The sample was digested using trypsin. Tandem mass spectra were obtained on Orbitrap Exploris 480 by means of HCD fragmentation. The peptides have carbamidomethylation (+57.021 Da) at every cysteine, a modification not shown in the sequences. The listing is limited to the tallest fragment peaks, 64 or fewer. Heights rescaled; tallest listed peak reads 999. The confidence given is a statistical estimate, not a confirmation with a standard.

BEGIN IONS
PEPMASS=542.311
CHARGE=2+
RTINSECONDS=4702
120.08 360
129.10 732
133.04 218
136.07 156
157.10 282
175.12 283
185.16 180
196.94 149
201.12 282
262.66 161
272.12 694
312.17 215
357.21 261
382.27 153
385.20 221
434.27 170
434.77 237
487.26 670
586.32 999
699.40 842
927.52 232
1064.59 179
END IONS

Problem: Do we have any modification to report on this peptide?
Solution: Modifications to report: none.

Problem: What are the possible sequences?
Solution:
#1 GVDIIVGTPGR | 0.99

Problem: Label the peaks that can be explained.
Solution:
129.10 a2
157.10 b2
175.12 y1
272.12 b3
312.17 y3-NH3
357.21 a4
385.20 b4
487.26 y5
586.32 y6
699.40 y7
927.52 y9

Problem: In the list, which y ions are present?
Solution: y1, y5, y6, y7 and y9.

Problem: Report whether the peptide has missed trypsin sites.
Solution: Zero missed sites.

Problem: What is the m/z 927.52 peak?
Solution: The signal at m/z 927.52 corresponds to y9, namely the last 9 residues (DIIVGTPGR), charge 1+.

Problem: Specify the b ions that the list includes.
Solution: b2, b3 and b4.